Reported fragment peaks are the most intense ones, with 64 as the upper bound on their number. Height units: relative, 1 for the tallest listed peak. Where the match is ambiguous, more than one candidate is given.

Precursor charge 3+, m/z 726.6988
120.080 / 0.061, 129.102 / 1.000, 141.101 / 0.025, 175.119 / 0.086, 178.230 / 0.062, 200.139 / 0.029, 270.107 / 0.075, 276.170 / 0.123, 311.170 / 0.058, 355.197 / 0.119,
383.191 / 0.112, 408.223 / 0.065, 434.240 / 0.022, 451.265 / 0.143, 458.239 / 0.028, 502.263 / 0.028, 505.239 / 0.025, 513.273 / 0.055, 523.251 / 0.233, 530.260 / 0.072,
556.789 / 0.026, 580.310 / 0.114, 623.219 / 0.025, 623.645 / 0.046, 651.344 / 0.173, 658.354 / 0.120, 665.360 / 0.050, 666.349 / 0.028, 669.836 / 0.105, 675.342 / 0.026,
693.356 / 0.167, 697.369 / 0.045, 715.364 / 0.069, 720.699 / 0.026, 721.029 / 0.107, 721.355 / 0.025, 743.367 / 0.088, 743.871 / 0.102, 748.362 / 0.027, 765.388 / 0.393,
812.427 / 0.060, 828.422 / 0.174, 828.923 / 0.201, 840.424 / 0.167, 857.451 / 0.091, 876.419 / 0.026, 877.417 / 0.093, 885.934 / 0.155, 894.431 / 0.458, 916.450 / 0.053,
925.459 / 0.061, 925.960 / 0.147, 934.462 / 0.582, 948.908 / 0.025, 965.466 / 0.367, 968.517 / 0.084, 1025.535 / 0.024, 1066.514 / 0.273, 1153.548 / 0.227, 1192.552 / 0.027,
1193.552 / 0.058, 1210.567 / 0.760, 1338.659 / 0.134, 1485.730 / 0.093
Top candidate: EAKPN(-17.03)GIFKGSTAENAEYLR 0.75
Neutral mass: 2177.075 Da
Explained peaks:
175.119  y(1)
451.265  y(3)
580.310  y(4)
651.344  y(5)
765.388  y(6)
894.431  y(7)
965.466  y(8)
1066.514  y(9)
1153.548  y(10)
1210.567  y(11)
1338.659  y(12)
669.836  y(12)²⁺
1485.730  y(13)
743.367  y(13)²⁺
828.422  y(15)²⁺
925.459  y(17)²⁺
523.251  b(5)
693.356  b(7)
840.424  b(8)
968.517  b(9)
1025.535  b(10)
513.273  b(10)²⁺
556.789  b(11)²⁺
434.240  y(3)-NH3
748.362  y(6)-NH3
876.419  y(7)-H2O
1192.552  y(11)-H2O
916.450  y(17)-H2O²⁺
311.170  b(3)-H2O
408.223  b(4)-H2O
505.239  b(5)-H2O
675.342  b(7)-H2O
665.360  a(7)
812.427  a(8)
720.699  prec-H2O³⁺
721.029  prec-NH3³⁺
200.139  internal-AK
276.170  internal-FK
120.080  F immonium
743.871  y(13)²⁺ iso1
828.923  y(15)²⁺ iso1

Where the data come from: The sample was taken from Homo sapiens. Sample details: material: EGFR immunoprecipitate from colorectal cancer cells (in-gel digest); extract: EGFR immunoprecipitation, ~170 kDa gel band. The peptides result from digestion with trypsin. The mass spectrometer used was Orbitrap Fusion, with HCD as the fragmentation method.